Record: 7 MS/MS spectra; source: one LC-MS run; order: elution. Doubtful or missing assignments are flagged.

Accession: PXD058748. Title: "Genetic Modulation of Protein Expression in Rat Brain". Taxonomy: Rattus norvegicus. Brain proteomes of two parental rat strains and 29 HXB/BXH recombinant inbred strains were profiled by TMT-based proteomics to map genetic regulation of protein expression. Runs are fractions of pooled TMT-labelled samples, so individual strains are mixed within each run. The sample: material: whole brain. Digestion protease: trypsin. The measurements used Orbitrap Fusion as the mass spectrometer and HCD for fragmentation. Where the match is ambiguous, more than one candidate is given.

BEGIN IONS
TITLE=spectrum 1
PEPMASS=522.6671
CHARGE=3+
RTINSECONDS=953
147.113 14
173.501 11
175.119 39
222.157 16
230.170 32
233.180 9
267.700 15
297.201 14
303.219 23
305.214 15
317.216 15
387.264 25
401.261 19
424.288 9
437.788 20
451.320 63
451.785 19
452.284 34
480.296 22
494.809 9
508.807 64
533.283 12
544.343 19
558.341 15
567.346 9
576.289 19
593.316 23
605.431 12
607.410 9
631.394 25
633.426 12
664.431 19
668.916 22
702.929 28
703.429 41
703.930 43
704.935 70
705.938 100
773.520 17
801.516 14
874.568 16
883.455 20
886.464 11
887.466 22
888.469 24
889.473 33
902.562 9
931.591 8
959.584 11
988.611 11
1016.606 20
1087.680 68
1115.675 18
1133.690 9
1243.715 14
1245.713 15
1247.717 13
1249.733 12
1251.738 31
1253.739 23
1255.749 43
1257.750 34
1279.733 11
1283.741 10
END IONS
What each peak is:
- 451.320: y1+
- 607.410: y3+
- 801.516: b6+
- 959.584: b8+
- 1016.606: b9+
- 1115.675: b10+
- 931.591: y7-H2O+
- 773.520: a6+
- 988.611: a9+
- 1087.680: a10+
- 305.214: cleaved tag
Candidate: [TMTpro]-AAVALAGTGVK[TMTpro] - 0.55; [TMTpro]-AAVALATGGVK[TMTpro] - 0.35
The peaks leave doubt about the order of one residue pair.

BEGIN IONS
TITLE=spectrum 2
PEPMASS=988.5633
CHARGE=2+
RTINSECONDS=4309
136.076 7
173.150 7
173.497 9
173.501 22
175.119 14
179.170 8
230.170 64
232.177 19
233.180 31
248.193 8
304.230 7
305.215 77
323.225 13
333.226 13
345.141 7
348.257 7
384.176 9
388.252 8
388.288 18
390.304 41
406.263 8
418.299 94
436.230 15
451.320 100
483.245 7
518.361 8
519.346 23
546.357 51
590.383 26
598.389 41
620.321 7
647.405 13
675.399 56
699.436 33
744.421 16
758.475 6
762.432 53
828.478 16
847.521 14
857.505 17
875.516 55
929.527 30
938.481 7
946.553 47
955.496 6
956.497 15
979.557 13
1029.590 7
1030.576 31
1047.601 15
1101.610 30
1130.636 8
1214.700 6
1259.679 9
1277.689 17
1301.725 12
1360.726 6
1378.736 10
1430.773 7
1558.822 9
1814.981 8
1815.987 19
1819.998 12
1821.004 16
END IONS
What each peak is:
- 451.320: y1+
- 598.389: y2+
- 699.436: y3+
- 828.478: y4+
- 929.527: y5+
- 1030.576: y6+
- 1101.610: y7+
- 1214.700: y8+
- 1301.725: y9+
- 1430.773: y10+
- 1558.822: y11+
- 418.299: b1+
- 546.357: b2+
- 675.399: b3+
- 762.432: b4+
- 875.516: b5+
- 946.553: b6+
- 1047.601: b7+
- 1277.689: b9+
- 1378.736: b10+
- 744.421: b4-H2O+
- 857.505: b5-H2O+
- 1029.590: b7-H2O+
- 1130.636: b8-H2O+
- 1259.679: b9-H2O+
- 1360.726: b10-H2O+
- 390.304: a1+
- 518.361: a2+
- 647.405: a3+
- 847.521: a5+
- 979.557: p-H2O++
- 345.141: int QES
- 305.215: cleaved tag
Candidate: [TMTpro]-LQESLATTETFK[TMTpro] - 0.99

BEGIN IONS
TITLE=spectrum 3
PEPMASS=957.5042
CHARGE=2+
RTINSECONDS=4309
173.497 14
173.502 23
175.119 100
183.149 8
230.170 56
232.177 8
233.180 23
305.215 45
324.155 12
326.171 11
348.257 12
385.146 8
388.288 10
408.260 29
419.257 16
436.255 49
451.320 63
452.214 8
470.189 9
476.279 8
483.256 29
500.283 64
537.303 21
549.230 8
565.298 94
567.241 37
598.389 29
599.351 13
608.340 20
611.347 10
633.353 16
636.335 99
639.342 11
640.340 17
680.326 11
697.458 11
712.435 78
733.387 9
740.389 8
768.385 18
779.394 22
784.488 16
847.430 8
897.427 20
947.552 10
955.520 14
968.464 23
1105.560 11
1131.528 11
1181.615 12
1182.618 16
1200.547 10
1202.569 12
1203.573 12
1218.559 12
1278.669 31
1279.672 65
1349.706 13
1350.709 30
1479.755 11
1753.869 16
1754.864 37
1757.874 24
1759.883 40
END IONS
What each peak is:
- 175.119: y1+
- 500.283: y4+
- 599.351: y5+
- 712.435: y6+
- 955.520: y9+
- 1181.615: y11+
- 1278.669: y12+
- 1349.706: y13+
- 436.255: b1+
- 565.298: b2+
- 636.335: b3+
- 733.387: b4+
- 1202.569: b9+
- 483.256: y4-NH3+
- 408.260: a1+
- 537.303: a2+
- 608.340: a3+
- 324.155: int PPE
- 326.171: int PLD
- 452.214: int PPEGA
- 470.189: int PEGAD
- 567.241: int PPEGAD
- 305.215: cleaved tag
- 1182.618: y11+ M+1
- 1203.573: b9+ M+1
Candidate: [TMTpro]-MEAPPEGADLVPLDR - 0.99

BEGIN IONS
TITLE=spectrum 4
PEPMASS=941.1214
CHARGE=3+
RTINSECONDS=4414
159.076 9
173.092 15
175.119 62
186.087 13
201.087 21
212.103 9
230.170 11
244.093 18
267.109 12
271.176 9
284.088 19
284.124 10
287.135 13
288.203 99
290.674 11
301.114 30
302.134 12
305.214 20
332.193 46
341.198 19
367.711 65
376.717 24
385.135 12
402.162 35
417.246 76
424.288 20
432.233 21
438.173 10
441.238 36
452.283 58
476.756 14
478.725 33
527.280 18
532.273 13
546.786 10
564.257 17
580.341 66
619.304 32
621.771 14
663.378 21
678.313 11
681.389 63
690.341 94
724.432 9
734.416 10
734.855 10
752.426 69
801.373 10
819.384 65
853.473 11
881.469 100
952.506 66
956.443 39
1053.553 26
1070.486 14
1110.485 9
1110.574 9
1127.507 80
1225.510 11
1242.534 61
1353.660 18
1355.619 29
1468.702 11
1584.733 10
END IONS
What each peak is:
- 175.119: y1+
- 288.203: y2+
- 417.246: y3+
- 532.273: y4+
- 619.304: y5+
- 690.341: y6+
- 819.384: y7+
- 956.443: y8+
- 478.725: y8++
- 1070.486: y9+
- 1127.507: y10+
- 564.257: y10++
- 1242.534: y11+
- 621.771: y11++
- 1355.619: y12+
- 678.313: y12++
- 1468.702: y13+
- 734.855: y13++
- 452.283: b1+
- 580.341: b2+
- 681.389: b3+
- 752.426: b4+
- 881.469: b5+
- 952.506: b6+
- 1053.553: b7+
- 1110.574: b8+
- 1353.660: b10+
- 271.176: y2-NH3+
- 801.373: y7-H2O+
- 1110.485: y10-NH3+
- 1225.510: y11-NH3+
- 663.378: b3-H2O+
- 734.416: b4-H2O+
- 424.288: a1+
- 724.432: a4+
- 853.473: a5+
- 159.076: int TG
- 173.092: int TA
- 186.087: int GQ
- 201.087: int AE
- 244.093: int QD
- 267.109: int HE
- 284.124: int TAE-H2O
- 287.135: int TGQ
- 301.114: int GQD
- 302.134: int TAE
- 402.162: int TGQD
- 438.173: int GNHE
- 305.214: cleaved tag
Candidate: [TMTpro]-FQTAEATGQDLLDGNHEASDEIR - 0.99

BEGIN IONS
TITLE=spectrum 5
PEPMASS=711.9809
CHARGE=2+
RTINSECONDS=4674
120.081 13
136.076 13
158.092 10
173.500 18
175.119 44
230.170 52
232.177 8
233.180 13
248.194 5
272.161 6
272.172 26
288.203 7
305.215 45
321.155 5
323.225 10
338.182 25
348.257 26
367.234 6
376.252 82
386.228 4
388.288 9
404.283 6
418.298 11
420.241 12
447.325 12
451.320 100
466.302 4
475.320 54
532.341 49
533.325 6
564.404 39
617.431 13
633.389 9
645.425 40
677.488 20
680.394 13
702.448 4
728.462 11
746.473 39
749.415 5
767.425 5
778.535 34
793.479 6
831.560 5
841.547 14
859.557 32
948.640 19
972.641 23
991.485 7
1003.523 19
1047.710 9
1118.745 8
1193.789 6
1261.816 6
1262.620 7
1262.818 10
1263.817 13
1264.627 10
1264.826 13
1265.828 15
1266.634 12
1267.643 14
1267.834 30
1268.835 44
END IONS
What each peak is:
- 451.320: y1+
- 564.404: y2+
- 677.488: y3+
- 778.535: y4+
- 948.640: y6+
- 1047.710: y7+
- 376.252: b1+
- 475.320: b2+
- 532.341: b3+
- 645.425: b4+
- 746.473: b5+
- 859.557: b6+
- 972.641: b7+
- 728.462: b5-H2O+
- 841.547: b6-H2O+
- 348.257: a1+
- 447.325: a2+
- 617.431: a4+
- 831.560: a6+
- 272.161: int GIT
- 305.215: cleaved tag
Candidate: [TMTpro]-AVGITLIK[TMTpro] - 0.99

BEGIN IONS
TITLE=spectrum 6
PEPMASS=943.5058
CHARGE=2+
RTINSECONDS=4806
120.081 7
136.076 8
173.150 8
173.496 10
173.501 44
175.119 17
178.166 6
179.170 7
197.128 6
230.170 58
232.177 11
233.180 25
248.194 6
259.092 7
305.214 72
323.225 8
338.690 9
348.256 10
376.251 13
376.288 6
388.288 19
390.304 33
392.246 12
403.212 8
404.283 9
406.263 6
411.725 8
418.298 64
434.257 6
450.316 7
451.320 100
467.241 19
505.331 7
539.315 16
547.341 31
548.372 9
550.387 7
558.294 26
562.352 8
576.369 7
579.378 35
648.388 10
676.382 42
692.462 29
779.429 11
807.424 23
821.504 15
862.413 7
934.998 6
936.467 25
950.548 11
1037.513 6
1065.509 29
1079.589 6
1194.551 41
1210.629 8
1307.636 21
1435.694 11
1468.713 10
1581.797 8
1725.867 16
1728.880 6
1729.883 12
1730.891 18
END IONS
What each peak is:
- 451.320: y1+
- 579.378: y2+
- 692.462: y3+
- 821.504: y4+
- 950.548: y5+
- 1079.589: y6+
- 1210.629: y7+
- 1468.713: y9+
- 418.298: b1+
- 547.341: b2+
- 676.382: b3+
- 807.424: b4+
- 936.467: b5+
- 1065.509: b6+
- 1194.551: b7+
- 1307.636: b8+
- 1435.694: b9+
- 562.352: y2-NH3+
- 390.304: a1+
- 648.388: a3+
- 779.429: a4+
- 1037.513: a6+
- 934.998: p-NH3++
- 259.092: int EE
- 305.214: cleaved tag
Candidate: [TMTpro]-IEEMEEELQK[TMTpro] - 0.99

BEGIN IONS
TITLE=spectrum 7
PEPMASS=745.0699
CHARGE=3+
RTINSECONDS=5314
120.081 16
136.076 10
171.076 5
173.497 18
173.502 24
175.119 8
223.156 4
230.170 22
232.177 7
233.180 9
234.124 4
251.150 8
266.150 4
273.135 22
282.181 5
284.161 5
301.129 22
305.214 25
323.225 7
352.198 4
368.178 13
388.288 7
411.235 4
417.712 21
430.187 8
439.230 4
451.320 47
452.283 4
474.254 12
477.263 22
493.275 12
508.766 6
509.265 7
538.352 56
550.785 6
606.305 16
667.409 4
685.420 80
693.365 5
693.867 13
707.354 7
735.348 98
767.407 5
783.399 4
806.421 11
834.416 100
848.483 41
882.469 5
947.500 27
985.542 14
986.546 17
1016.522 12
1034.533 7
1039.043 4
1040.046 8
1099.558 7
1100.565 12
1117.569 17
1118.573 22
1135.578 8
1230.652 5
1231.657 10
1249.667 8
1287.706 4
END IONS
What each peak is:
- 451.320: y1+
- 538.352: y2+
- 685.420: y3+
- 848.483: y4+
- 985.542: y5+
- 493.275: y5++
- 477.263: b2+
- 606.305: b3+
- 735.348: b4+
- 834.416: b5+
- 947.500: b6+
- 1034.533: b7+
- 1135.578: b8+
- 693.365: b10++
- 667.409: y3-H2O+
- 1016.522: b7-H2O+
- 1117.569: b8-H2O+
- 1230.652: b9-H2O+
- 707.354: a4+
- 806.421: a5+
- 223.156: int LH-CO
- 251.150: int LH
- 273.135: int HY-CO
- 301.129: int HY
- 352.198: int TLH
- 439.230: int STLH
- 120.081: immonium F
- 136.076: immonium Y
- 305.214: cleaved tag
- 986.546: y5+ M+1
- 1118.573: b8-H2O+ M+1
Candidate: [TMTpro]-GDEEVISTLHYFSK[TMTpro] - 0.99